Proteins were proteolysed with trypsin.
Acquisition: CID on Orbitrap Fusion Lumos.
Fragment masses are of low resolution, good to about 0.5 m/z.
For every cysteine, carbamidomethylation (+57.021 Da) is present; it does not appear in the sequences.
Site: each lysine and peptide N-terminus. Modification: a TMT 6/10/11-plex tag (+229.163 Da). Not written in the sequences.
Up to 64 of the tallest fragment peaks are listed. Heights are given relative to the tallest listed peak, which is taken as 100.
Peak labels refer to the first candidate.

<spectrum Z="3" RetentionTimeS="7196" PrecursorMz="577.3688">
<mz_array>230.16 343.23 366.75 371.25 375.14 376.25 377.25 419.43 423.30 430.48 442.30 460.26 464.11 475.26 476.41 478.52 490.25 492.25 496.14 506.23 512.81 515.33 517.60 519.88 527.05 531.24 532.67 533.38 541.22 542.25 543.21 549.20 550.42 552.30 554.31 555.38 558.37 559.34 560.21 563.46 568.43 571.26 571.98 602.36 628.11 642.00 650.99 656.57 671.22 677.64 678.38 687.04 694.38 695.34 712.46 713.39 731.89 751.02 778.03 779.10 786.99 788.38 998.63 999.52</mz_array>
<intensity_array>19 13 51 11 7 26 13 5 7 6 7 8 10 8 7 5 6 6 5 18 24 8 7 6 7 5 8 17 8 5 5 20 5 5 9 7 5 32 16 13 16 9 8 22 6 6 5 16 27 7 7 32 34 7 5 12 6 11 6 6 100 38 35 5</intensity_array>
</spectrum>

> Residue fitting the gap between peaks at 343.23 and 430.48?
They sit 87.25 apart, and that matches serine (S) (residue mass 87.03).

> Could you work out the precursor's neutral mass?
(m/z − 1.00728) × 3 = 1729.085 Da.

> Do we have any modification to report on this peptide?
Negative.

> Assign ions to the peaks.
376.25 → y1
366.75 → y4++
650.99 → y9++
694.38 → y10++
343.23 → b1
430.48 → b2
656.57 → b4
442.30 → b6++
998.63 → b7
602.36 → y3-NH3
999.52 → b7 isotope

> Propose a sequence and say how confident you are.
LSLLLNDISRK - 99%

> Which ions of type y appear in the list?
y1, y4, y9 and y10.

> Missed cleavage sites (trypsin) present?
Number missed: 1, directly after R10.

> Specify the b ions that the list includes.
b1, b2, b4, b6 and b7.